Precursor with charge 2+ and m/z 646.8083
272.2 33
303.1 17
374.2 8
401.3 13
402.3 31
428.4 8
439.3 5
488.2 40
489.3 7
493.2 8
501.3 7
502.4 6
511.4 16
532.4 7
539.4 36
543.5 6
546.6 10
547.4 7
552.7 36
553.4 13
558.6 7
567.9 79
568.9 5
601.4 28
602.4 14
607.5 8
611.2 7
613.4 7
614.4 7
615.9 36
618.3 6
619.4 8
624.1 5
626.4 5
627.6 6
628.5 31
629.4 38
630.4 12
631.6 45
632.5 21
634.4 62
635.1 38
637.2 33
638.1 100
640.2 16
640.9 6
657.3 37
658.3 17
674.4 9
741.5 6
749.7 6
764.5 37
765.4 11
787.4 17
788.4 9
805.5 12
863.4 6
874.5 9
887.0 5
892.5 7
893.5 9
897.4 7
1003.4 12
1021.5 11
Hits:
1) GTGPSEYISEPR, 0.99
Modifications: none
Theoretical neutral mass: 1291.6044 Da
Precursor error: -1.9 ppm
Share of listed intensity explained: 44%
From protein: LIM domain and actin-binding protein 1 (CGI_10012729, K1QT91)
Protein's organism: Magallana gigas
Order not fixed by the main ion series: G1-T2, P4-S5, P11-R12
Annotated peaks:
272.2 33 y2
303.1 17 unknown
374.2 8 unknown
401.3 13 y3
402.3 31 unknown
428.4 8 unknown
439.3 5 unknown
488.2 40 y4
489.3 7 y4 M+1
493.2 8 unknown
501.3 7 a6
502.4 6 unknown
511.4 16 b6-H2O
532.4 7 unknown
539.4 36 y9++
543.5 6 unknown
546.6 10 unknown
547.4 7 unknown
552.7 36 unknown
553.4 13 unknown
558.6 7 unknown
567.9 79 y10++
568.9 5 unknown
601.4 28 y5
602.4 14 y5 M+1
607.5 8 unknown
611.2 7 unknown
613.4 7 unknown
614.4 7 unknown
615.9 36 unknown
618.3 6 unknown
619.4 8 unknown
624.1 5 unknown
626.4 5 unknown
627.6 6 unknown
628.5 31 unknown
629.4 38 unknown
630.4 12 unknown
631.6 45 unknown
632.5 21 unknown
634.4 62 unknown
635.1 38 unknown
637.2 33 unknown
638.1 100 parent-H2O++
640.2 16 unknown
640.9 6 unknown
657.3 37 unknown
658.3 17 unknown
674.4 9 b7-H2O
741.5 6 unknown
749.7 6 unknown
764.5 37 y6
765.4 11 y6 M+1
787.4 17 b8-H2O
788.4 9 b8-H2O M+1
805.5 12 b8
863.4 6 unknown
874.5 9 b9-H2O
887.0 5 unknown
892.5 7 b9
893.5 9 y7
897.4 7 unknown
1003.4 12 b10-H2O
1021.5 11 b10

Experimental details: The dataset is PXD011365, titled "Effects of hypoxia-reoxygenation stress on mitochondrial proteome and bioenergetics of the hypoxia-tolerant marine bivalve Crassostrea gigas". The sample derives from Magallana gigas. Recorded for this sample: material: gill mitochondria; extract: phosphoprotein-enriched mitochondrial proteins. Digested with trypsin. Fragment tolerance: 0.5 m/z.